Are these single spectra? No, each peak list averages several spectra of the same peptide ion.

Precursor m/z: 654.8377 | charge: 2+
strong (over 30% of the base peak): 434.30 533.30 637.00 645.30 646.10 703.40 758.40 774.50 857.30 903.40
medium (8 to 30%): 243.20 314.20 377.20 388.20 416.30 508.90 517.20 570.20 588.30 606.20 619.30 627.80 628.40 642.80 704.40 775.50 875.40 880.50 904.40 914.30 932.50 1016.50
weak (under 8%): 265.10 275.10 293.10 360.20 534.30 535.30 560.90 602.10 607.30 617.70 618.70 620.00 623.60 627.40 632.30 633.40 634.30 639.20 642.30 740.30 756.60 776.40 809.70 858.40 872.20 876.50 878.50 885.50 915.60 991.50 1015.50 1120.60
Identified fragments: 377.20 y3; 434.30 y4; 533.30 y5; 703.40 y7; 774.50 y8; 903.40 y9; 1016.50 y10; 508.90 y10^2; 293.10 b2; 535.30 b4; 606.20 b5; 875.40 b8; 932.50 b9; 360.20 y3-NH3; 416.30 y4-H2O; 628.40 y6-H2O; 885.50 y9-H2O; 275.10 b2-H2O; 388.20 b3-H2O; 517.20 b4-H2O; 588.30 b5-H2O; 758.40 b7-H2O; 857.30 b8-H2O; 1015.50 b10-H2O; 265.10 a2; 646.10 parent-H2O^2; 534.30 y5 M+1; 607.30 b5 M+1; 704.40 y7 M+1; 775.50 y8 M+1; 858.40 b8-H2O M+1; 876.50 b8 M+1; 904.40 y9 M+1
Top hit: EYLEAGLVGTEK (99%)
Protein match: DNA topoisomerase 2 (top2, P08096); Protein positions: 967-978

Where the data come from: Species sampled: Schizosaccharomyces pombe. Fragmentation was carried out by CID. Low-resolution MS/MS; allow 0.5 m/z on fragment masses.